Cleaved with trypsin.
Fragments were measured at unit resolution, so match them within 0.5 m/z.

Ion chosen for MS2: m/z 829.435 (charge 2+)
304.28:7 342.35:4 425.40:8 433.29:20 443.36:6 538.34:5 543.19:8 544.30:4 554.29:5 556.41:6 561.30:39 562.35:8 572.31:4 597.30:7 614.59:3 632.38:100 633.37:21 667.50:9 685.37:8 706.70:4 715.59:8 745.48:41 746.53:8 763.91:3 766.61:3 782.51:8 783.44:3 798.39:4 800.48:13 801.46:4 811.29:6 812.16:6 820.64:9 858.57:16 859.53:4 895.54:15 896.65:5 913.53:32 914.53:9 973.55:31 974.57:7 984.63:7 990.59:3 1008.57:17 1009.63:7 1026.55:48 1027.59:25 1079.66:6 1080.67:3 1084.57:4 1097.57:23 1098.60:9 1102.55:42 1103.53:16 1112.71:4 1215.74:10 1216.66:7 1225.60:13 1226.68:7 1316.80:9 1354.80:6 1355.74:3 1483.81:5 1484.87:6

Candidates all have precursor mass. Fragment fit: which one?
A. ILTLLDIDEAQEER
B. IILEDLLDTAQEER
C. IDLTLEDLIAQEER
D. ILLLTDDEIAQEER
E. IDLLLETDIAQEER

Option C: IDLTLEDLIAQEER.

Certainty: secure
Annotation:
- y2, 304.28
- b3, 342.35
- b4-H2O, 425.40
- y3, 433.29
- b4, 443.36
- b5-H2O, 538.34
- b5, 556.41
- y4, 561.30
- y4 isotope, 562.35
- y5, 632.38
- y5 isotope, 633.37
- b6-H2O, 667.50
- b6, 685.37
- y12++, 715.59
- y6, 745.48
- y6 isotope, 746.53
- b7-H2O, 782.51
- b7, 800.48
- b7 isotope, 801.46
- prec-H2O++, 820.64
- y7, 858.57
- y7 isotope, 859.53
- b8-H2O, 895.54
- b8-H2O isotope, 896.65
- b8, 913.53
- b8 isotope, 914.53
- y8, 973.55
- y8 isotope, 974.57
- b9-H2O, 1008.57
- b9, 1026.55
- b9 isotope, 1027.59
- b10-H2O, 1079.66
- y9-H2O, 1084.57
- b10, 1097.57
- b10 isotope, 1098.60
- y9, 1102.55
- y9 isotope, 1103.53
- y10, 1215.74
- y10 isotope, 1216.66
- b11, 1225.60
- b11 isotope, 1226.68
- y11, 1316.80
- b12, 1354.80
- b12 isotope, 1355.74
- b13, 1483.81